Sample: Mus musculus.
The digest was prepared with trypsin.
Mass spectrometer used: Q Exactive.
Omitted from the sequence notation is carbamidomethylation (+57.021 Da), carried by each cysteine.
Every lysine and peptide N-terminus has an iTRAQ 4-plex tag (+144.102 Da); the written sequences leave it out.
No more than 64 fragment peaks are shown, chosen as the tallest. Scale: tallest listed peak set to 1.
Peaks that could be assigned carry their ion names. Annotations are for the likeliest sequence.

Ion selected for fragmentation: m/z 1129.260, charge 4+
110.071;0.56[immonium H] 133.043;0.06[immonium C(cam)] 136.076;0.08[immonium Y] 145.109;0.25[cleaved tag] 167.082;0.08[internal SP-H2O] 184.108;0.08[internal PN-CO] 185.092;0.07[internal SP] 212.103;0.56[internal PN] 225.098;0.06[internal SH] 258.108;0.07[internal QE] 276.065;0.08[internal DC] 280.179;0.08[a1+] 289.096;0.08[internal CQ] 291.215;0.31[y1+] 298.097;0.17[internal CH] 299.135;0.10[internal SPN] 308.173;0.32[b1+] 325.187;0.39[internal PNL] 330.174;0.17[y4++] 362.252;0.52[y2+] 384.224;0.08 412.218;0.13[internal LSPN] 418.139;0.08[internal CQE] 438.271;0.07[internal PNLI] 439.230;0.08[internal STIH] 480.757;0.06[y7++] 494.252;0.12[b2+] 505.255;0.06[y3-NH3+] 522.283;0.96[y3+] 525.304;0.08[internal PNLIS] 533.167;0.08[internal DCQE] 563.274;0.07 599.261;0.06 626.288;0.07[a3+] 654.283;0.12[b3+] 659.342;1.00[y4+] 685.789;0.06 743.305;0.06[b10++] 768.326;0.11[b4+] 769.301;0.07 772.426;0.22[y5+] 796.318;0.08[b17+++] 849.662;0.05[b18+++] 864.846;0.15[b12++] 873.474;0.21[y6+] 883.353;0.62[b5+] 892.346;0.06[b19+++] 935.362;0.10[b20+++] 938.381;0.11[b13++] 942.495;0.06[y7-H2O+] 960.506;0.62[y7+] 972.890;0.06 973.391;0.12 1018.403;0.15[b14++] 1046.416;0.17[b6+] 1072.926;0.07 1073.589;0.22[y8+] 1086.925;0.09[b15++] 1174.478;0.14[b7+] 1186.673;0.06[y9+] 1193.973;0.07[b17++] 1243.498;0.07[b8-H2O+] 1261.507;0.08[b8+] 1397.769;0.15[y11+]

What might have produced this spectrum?
YWCNDYQSHSENFCHVDCQELLSPNLISTIHCAK (0.99)